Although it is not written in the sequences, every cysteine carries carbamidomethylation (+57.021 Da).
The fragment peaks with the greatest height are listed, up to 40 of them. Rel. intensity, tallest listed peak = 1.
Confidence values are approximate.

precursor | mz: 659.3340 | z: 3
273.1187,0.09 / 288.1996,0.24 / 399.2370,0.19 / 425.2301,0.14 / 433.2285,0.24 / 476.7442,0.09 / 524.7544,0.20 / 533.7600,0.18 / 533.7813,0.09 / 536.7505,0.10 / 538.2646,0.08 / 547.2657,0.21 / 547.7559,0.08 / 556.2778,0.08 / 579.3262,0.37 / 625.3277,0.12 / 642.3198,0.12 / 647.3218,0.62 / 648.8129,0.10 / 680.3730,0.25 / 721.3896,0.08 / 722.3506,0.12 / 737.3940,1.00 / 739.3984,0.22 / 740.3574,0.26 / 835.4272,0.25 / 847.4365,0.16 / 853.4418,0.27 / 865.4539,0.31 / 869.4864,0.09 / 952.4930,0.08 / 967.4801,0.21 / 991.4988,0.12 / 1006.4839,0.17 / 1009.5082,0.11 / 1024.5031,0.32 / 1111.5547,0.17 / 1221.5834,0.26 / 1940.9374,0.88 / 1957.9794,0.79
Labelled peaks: GSQ internal (273.1187); y2 (288.1996); b3 (399.2370); y7++ (433.2285); y8++ (476.7442); b10-H2O++ (547.2657); b10-NH3++ (547.7559); b10++ (556.2778); y4 (579.3262); b5 (625.3277); b12++ (648.8129); y5 (680.3730); b6-H2O (722.3506); y6 (737.3940); b6 (740.3574); b7-H2O (835.4272); y7-H2O (847.4365); b7 (853.4418); y7 (865.4539); y8 (952.4930); b8 (967.4801); y9-H2O (991.4988); b9-H2O (1006.4839); y9 (1009.5082); b9 (1024.5031); b10 (1111.5547); b11-H2O (1221.5834)
Peptide candidates:
* ELRPEDLNGSQGTYQLR (very strong, 99%)
Modified residues: none; Calculated monoisotopic mass: 1974.9759 Da; Intensity explained: 62%; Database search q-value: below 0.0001; From protein: Flagellar FliL protein (fliL, B8GXB6); Location: 162-178; Protein's organism: Caulobacter vibrioides; Stretches of unproven order: E1-R3, P4-E5, Y14-Q15, L16-R17

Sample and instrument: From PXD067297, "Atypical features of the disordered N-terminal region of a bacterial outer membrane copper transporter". The sample analysed here came from Caulobacter vibrioides NA1000. Recorded for this sample: strain: NA1000; medium: PYE. Protease for the digest: trypsin. The measurements were made on timsTOF Pro.